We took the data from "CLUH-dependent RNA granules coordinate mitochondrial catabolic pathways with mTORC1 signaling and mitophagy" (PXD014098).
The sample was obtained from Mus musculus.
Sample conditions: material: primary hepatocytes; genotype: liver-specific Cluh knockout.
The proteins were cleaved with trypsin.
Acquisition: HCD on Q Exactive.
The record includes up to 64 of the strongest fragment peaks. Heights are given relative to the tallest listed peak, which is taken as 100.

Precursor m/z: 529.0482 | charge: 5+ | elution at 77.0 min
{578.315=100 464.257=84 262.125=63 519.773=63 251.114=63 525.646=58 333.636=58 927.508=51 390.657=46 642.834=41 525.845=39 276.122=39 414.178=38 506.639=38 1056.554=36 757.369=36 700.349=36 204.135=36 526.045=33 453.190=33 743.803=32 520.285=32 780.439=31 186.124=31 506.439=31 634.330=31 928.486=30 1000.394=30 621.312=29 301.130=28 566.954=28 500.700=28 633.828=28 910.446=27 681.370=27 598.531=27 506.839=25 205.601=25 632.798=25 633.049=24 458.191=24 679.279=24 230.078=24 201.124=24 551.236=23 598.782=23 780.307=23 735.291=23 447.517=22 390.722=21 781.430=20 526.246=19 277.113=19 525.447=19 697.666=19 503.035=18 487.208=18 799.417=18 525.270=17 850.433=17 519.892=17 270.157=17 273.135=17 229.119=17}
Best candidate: (ac)-AHYHDNYGKNDEVEFVRTGYGK
How sure: 0.99
Other contenders: none
Mods: acetylation on the N-terminus
Formula: C117H165N33O38
Theoretical neutral mass: 2640.1993 Da
Error: +2.0 ppm
Precursor neutral mass: 2640.205 Da
Annotation: 186.124 -> y2-H2O+, 201.124 -> EV-CO internal, 204.135 -> y2+, 229.119 -> EV internal, 230.078 -> DN internal, 251.114 -> b2+, 273.135 -> HY-CO internal, 276.122 -> b4++, 301.130 -> HY internal, 333.636 -> b5++, 390.657 -> b6++, 390.722 -> y7++, 414.178 -> b3+, 453.190 -> b11+++, 458.191 -> NDEV internal, 464.257 -> y8++, 500.700 -> b8++, 506.439 -> y21^5, 506.639 -> y21^5 13C, 506.839 -> y21^5 13C2, 519.773 -> y9-H2O++, 525.270 -> y5+, 525.447 -> p-H2O^5, 525.646 -> p-NH3^5, 525.845 -> p-NH3^5 13C, 526.045 -> p-NH3^5 13C2, 526.246 -> p-NH3^5 13C3, 551.236 -> b4+, 566.954 -> y15+++, 578.315 -> y10++, 621.312 -> y16+++, 633.828 -> y11-H2O++, 634.330 -> y11-H2O++ 13C, 642.834 -> y11++, 679.279 -> b11++, 681.370 -> y6+, 697.666 -> y18+++, 700.349 -> y12++, 735.291 -> b12-NH3++, 743.803 -> b12++, 757.369 -> y13++, 780.307 -> b6+, 780.439 -> y7+, 927.508 -> y8+, 1000.394 -> b8+, 1056.554 -> y9+